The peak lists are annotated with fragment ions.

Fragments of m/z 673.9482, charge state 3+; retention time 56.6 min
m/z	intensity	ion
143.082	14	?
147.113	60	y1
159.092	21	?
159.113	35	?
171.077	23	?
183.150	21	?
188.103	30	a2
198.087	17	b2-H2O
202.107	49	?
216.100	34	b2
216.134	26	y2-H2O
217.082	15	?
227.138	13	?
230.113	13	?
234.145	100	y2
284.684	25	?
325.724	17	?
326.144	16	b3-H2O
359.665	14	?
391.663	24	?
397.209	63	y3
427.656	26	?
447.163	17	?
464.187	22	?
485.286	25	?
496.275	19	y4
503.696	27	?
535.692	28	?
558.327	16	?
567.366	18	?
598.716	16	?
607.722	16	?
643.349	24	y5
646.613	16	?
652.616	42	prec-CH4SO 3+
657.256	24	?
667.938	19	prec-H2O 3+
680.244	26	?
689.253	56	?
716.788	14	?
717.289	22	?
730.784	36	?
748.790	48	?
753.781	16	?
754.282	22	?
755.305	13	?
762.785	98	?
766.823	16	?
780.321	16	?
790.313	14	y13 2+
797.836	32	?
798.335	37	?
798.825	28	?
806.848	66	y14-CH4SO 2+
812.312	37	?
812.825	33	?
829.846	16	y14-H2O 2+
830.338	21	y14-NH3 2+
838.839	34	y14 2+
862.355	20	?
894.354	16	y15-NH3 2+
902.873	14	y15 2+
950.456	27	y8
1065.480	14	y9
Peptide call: NTQPIM[Oxidation]DTDGSYFVYSK and a calcium ion in place of two protons (+37.947 Da), position not fixed by the fragments
Conf.: 90%

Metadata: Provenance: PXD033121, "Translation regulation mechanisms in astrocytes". The material is from Mus musculus. Peptides were generated by digestion with trypsin. For these measurements the instrument was Q Exactive HF and fragmentation was done by HCD.